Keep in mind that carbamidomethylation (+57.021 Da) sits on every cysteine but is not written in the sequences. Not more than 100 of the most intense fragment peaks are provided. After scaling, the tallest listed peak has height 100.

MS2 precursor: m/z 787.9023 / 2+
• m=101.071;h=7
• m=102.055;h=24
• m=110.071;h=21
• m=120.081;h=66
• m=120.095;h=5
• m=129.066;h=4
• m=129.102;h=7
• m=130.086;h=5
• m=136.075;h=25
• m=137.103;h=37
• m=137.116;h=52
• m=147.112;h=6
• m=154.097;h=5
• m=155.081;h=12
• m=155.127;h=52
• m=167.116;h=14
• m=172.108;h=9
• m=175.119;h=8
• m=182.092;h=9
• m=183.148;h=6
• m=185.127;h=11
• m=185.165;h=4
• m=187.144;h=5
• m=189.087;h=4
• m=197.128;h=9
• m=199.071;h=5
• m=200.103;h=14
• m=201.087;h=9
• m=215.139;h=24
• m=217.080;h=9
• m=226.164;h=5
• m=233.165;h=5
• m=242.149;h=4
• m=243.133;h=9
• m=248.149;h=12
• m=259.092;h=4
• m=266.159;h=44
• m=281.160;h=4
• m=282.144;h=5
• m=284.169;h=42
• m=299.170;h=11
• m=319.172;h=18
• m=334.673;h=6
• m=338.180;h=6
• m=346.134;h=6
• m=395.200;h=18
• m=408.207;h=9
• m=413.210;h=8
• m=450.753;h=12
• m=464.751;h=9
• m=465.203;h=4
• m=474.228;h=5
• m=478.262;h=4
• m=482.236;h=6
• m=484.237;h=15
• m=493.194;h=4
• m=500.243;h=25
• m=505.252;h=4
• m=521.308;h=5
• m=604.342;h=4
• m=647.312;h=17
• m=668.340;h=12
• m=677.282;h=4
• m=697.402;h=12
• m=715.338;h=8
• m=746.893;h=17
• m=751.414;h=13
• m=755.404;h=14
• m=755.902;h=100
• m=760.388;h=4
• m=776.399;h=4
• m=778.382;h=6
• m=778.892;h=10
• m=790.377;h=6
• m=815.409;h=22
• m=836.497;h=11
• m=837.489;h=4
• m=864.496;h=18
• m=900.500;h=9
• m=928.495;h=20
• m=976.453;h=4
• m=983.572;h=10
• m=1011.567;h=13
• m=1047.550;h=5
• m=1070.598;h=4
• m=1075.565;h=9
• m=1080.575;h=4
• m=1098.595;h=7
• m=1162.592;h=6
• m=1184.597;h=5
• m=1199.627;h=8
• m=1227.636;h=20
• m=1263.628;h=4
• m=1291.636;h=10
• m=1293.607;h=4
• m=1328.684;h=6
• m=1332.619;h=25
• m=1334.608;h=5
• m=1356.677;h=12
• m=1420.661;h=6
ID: R(+10)PVSAM(ox)FIFSEEK(+8)
Confidence: 0.99
Calculated mass: 1573.7929 Da | Precursor mass error: -1.8 ppm | From protein: Nucleolar transcription factor 1 (UBTF, P17480) | Location: 409-421 | Species: Homo sapiens
Fragment ions:
  102.055 imm E
  120.081 imm F
  137.116 y(1)-H2O
  155.127 y(1)
  266.159 y(2)-H2O
  284.169 y(2)
  334.673 b(6)^2+
  395.200 y(3)-H2O
  408.207 b(7)^2+
  413.210 y(3)
  464.751 b(8)^2+
  482.236 y(4)-H2O
  493.194 internal-FSEE
  500.243 y(4)
  521.308 b(5)
  604.342 b(6)-CH4SO
  647.312 y(5)
  668.340 b(6)
  751.414 b(7)-CH4SO
  755.902 parent-CH4SO^2+
  760.388 y(6)
  778.892 parent-H2O^2+
  815.409 b(7)
  864.496 b(8)-CH4SO
  900.500 a(8)
  928.495 b(8)
  1011.567 b(9)-CH4SO
  1075.565 b(9)
  1098.595 b(10)-CH4SO
  1162.592 b(10)
  1227.636 b(11)-CH4SO
  1291.636 b(11)
  1293.607 y(11)-H2O
  1356.677 b(12)-CH4SO
  1420.661 b(12)

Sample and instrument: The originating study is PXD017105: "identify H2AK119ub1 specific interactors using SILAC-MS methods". The material is from Homo sapiens. The sample: strain: HEK293T; material: nuclear extract pull-down; extract: mononucleosome pull-down, in-gel digest; bait: H2AK119ub1 mononucleosome and unmodified H2A mononucleosome mixed. Digest: trypsin. Acquired on Q Exactive with HCD.